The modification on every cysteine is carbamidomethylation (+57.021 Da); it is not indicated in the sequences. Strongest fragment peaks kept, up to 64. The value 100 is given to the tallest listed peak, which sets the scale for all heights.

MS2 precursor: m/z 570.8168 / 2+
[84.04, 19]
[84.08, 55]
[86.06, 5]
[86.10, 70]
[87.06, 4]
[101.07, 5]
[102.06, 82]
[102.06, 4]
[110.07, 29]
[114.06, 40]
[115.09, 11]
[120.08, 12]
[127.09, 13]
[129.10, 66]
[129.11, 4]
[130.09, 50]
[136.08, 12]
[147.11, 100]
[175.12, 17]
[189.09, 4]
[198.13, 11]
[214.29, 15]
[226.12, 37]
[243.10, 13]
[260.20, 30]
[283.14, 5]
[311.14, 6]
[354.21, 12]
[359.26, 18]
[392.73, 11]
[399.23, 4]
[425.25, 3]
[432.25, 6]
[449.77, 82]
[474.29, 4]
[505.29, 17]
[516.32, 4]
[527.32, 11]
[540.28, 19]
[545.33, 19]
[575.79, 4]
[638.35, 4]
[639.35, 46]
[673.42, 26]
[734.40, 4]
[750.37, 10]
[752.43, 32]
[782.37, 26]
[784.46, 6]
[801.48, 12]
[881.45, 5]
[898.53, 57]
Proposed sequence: (ac)-AEPQKADVIK
Chance of being right: 0.99
Competing matches: nothing close
Mods: acetylation on the N-terminus | Molecular formula: C50H85N13O17 | Calculated mass: 1139.6186 Da | Precursor error: +0.4 ppm | Matched intensity: 81% | Bonds covered: 9 of 9
Peak assignments: 147.11 y1; 449.77 y8^2; 102.06 imm. E; 86.10 imm. L/I; 129.10 y1-H2O; 898.53 y8; 84.08 imm. K-NH3; 130.09 y1-NH3; 639.35 int(PQKADV); 114.06 b1; 226.12 int(PQ); 260.20 y2; 782.37 b7; 673.42 y6; 84.04 imm. E-H2O; 540.28 int(PQKAD); 545.33 y5; 359.26 y3; 505.29 y9-H2O^2; 243.10 b2; 801.48 y7; 354.21 int(PQK); 392.73 y7-NH3^2; 198.13 int(PQ-CO); 527.32 y5-H2O; 86.06 a1; 101.07 imm. Q; 474.29 y4

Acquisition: The analysed material came from Dreissena polymorpha. Digestion enzyme: trypsin. Source instrument: Q Exactive.